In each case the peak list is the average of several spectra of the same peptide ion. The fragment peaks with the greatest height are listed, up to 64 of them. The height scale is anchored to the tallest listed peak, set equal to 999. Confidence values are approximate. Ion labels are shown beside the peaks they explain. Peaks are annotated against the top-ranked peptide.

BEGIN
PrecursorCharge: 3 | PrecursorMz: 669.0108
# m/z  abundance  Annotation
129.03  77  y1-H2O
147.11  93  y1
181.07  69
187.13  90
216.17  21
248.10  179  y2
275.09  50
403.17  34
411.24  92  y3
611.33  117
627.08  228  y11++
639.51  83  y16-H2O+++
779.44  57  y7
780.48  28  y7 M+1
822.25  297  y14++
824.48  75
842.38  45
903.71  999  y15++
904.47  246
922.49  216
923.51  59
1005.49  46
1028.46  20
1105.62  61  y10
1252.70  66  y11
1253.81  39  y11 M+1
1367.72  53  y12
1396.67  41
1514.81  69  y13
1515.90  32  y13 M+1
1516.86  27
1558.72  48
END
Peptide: AQYQFDFGLRPSIAYTK (confidence 0.99)
Theoretical neutral mass: 2004.0105 Da
Intensity explained: 67%

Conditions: Organism of origin: Escherichia coli. Fragmentation = HCD. Fragment masses are of low resolution, good to about 0.5 m/z.